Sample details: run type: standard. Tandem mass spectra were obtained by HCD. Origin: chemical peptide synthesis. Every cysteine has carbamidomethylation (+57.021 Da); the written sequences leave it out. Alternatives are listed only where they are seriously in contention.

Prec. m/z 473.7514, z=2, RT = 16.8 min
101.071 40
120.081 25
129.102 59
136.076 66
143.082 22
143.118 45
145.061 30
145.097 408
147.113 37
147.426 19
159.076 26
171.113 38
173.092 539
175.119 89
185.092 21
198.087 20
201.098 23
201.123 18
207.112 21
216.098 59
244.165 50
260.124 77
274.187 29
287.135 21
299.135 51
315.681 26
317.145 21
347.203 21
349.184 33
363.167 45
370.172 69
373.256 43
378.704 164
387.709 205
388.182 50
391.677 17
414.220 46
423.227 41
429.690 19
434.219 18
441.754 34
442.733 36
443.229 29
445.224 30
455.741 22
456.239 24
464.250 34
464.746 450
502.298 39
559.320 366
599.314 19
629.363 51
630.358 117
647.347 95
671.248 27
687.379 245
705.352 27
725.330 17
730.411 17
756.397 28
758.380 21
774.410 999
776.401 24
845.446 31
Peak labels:
mz,ion
175.12,y1 +R
274.19,y2 +V
373.26,y3 +V
502.30,y4 +E
559.32,y5 +G
630.36,y6 +A
315.68,y6^2+
687.38,y7 +G
774.41,y8 +S
387.71,y8^2+
845.45,y9 +A
423.23,y9^2+
173.09,b2 +TA
260.12,b3 +S
317.15,b4 +G
388.18,b5 +A
756.40,y8-H2O
378.70,y8-H2O^2+
414.22,y9-H2O^2+
299.14,b4-H2O
370.17,b5-H2O
145.10,a2
464.75,p-H2O^2+
145.06,int(SG)
159.08,int(AS)
198.09,int(ASG-H2O)
216.10,int(ASG)
287.14,int(ASGA)
Putative IDs:
1. TASGAGEVVR (99%)
Modifications: none
Monoisotopic mass: 945.4880 Da
Share of listed intensity explained: 79%
Bond coverage: 9 of 9
Residues the ladder does not order: none